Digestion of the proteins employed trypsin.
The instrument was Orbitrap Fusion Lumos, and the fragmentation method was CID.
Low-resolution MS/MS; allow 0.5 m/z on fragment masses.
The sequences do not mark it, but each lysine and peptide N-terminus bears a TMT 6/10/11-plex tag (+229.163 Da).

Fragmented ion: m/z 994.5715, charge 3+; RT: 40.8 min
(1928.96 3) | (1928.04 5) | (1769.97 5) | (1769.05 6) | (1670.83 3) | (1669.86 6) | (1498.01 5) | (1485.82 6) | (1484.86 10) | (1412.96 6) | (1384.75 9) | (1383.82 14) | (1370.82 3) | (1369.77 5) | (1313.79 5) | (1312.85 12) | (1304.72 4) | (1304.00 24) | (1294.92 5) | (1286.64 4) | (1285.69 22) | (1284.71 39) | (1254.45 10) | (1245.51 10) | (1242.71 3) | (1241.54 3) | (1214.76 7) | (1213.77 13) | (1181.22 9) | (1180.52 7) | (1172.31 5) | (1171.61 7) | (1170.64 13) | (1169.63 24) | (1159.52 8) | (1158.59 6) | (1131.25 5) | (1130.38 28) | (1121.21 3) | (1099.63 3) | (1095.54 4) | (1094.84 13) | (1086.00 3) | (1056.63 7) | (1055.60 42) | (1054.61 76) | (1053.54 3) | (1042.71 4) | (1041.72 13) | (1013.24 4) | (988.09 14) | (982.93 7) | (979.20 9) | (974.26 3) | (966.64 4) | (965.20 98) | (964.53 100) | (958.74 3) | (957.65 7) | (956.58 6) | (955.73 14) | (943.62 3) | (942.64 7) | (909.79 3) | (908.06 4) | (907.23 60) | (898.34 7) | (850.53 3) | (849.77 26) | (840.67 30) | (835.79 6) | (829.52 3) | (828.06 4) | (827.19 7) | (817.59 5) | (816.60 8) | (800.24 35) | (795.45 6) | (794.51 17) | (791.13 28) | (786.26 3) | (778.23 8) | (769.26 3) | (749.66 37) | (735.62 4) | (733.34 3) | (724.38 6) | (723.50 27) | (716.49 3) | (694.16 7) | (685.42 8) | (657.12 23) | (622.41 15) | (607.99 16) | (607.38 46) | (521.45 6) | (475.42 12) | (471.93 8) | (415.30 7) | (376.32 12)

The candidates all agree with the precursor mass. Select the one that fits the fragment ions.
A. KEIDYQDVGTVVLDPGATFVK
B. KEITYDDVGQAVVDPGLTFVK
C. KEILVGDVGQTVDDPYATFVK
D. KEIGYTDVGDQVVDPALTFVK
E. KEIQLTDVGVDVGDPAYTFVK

C fits best. The matched b and y ions number 14 for A, 11 for B, 40 for C, 14 for D and 21 for E.

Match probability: 0.99
Interpreted peaks:
964.53	b14++
1054.61	y7+
907.23	b13++
607.38	b7++
1055.60	y7+ isotope
1284.71	y9+
749.66	b10++
800.24	b11++
840.67	b12-H2O++
791.13	b11-H2O++
1130.38	b17++
723.50	y4+
849.77	b12++
1169.63	y8+
1304.00	b20++
657.12	b8++
1285.69	y9+ isotope
794.51	y5+
622.41	y3+
1383.82	y10+
955.73	b14-H2O++
1094.84	b16++
1213.77	b7+
1170.64	y8+ isotope
1041.72	b5+
1312.85	b8+
376.32	y1+
475.42	y2+
1245.51	b19-H2O++ or b19-NH3++
1254.45	b19++
1484.86	y11+
1384.75	y10+ isotope
471.93	b4++
685.42	b9++
1214.76	b7+ isotope
957.65	y6+
415.30	b3++
521.45	b5++
1769.05	y14+
795.45	y5+ isotope
1669.86	y13+
724.38	y4+ isotope
1485.82	y11+ isotope
1313.79	b8+ isotope
1928.04	b14+
1498.01	b10+
1769.97	y14+ isotope
1369.77	b9+
1013.24	b15++
1042.71	b5+ isotope
716.49	b2+
829.52	b3+
1928.96	b14+ isotope
958.74	y6+ isotope
1670.83	y13+ isotope
1370.82	b9+ isotope